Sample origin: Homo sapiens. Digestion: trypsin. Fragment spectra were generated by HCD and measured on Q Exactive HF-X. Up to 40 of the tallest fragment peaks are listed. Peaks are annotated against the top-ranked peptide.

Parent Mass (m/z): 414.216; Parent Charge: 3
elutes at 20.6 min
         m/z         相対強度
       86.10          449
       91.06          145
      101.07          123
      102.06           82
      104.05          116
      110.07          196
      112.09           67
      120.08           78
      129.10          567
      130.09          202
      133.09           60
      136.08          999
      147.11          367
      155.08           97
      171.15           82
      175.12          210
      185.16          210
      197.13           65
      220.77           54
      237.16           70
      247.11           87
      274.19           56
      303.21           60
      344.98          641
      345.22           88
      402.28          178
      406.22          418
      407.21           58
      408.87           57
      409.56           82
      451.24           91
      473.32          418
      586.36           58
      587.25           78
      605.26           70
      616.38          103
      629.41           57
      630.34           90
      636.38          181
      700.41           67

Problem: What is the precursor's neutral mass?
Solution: Multiplying (m/z − 1.00728) by 3 gives a neutral mass of 1239.626 Da.

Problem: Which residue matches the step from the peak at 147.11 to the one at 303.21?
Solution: A gap of 156.10 fits arginine (R), residue mass 156.10.

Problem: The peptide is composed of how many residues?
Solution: Residues: 10.

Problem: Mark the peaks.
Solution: 147.11 y1, 303.21 y2, 402.28 y3, 473.32 y4, 237.16 y4^2, 636.38 y5, 605.26 b5, 129.10 y1-H2O, 130.09 y1-NH3, 587.25 b5-H2O, 102.06 E immonium, 104.05 M immonium, 112.09 R-NH3 immonium, 136.08 Y immonium

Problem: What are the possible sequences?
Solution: KEDMTYAVRK, very strong

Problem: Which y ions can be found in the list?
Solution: y1, y2, y3, y4 and y5.

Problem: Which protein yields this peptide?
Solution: Serine/arginine-rich splicing factor 1 (SRSF1, Q07955), residues 165 to 174.

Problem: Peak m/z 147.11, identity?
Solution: mz=147.11; ion=y1; description=the last residue (K), charge 1+

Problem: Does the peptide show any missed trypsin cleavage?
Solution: Cleavage was missed after K1 and R9, for a total of 2.